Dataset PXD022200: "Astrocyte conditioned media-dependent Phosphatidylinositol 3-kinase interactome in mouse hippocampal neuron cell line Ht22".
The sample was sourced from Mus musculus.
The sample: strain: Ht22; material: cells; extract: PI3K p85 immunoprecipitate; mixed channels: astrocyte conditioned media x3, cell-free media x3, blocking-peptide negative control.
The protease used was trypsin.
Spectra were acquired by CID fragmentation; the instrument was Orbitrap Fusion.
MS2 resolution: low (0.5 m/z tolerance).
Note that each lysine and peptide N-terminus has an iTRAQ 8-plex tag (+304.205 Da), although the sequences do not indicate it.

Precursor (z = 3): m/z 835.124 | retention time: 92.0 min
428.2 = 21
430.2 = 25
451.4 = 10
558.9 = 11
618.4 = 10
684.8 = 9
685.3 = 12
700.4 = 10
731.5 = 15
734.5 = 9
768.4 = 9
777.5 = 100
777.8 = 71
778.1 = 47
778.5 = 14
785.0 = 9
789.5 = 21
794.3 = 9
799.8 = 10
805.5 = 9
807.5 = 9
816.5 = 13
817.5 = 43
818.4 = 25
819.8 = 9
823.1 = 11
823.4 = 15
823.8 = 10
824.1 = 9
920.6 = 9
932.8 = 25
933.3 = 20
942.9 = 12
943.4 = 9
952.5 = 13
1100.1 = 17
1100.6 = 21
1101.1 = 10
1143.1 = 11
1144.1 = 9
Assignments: y1+ at 451.4 | b8-H2O++ at 558.9 | b9++ at 618.4 | y9++ at 685.3 | y4+ at 789.5 | b5+ at 807.5 | b6+ at 920.6 | y14++ at 943.4 | y5+ at 952.5
Suggested sequence: NLSSTLTLTSTQYNSHK
Est. probability: 0.90
Other possibilities: none in contention
Formula: C94[13C]14H179N29[15N]2O36
Cleavages seen: 8 of 16
Order not fixed by the main ion series: N1-S3, S4-T5, T7-L8, S10-Q12, N14-H16